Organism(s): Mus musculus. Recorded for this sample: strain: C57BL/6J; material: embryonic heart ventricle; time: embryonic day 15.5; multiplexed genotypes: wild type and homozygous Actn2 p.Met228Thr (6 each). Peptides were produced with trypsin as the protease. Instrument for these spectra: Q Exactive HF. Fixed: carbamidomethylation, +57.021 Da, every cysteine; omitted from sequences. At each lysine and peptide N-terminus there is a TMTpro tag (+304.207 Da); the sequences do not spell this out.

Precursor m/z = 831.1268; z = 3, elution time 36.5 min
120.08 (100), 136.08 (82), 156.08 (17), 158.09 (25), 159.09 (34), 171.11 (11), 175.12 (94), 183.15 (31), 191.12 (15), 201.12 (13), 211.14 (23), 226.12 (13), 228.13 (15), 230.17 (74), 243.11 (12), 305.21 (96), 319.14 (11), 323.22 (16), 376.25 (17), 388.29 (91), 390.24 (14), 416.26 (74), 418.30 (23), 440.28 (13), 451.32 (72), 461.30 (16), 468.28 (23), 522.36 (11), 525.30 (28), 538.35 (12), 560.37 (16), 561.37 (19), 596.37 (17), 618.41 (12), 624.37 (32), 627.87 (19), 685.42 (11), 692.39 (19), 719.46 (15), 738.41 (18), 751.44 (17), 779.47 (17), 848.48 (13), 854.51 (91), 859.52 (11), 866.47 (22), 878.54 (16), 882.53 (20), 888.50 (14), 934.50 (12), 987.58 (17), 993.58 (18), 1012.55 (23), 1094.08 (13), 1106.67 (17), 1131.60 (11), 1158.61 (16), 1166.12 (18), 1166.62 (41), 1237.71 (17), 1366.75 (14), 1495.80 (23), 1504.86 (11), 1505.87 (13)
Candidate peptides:
* YGVNQLEEMLRPLVEAGLR - 99%
PTMs: only the fixed ones
Error: -0.1 ppm
Bonds covered: 10 of 18
Protein: Delta-aminolevulinic acid dehydratase (Alad, P10518)
Observed mass: 2490.359 Da
Residues the ladder does not order: L6-E7, M9-R11, P12-E15, A16-L18
Annotated peaks:
- 136.08: imm. Y
- 158.09: y1-NH3
- 175.12: y1
- 305.21: intact tag
- 416.26: y4
- 440.28: a1
- 468.28: b1
- 525.30: b2
- 596.37: a3
- 624.37: b3
- 627.87: y11 2+
- 692.39: y12 2+
- 738.41: b4
- 854.51: y8
- 866.47: b5
- 934.50: y16 2+
- 993.58: y9-NH3
- 1012.55: y18 2+
- 1094.08: b17-NH3 2+
- 1106.67: y10-NH3
- 1237.71: y11-NH3
- 1366.75: y12-NH3
- 1495.80: y13-NH3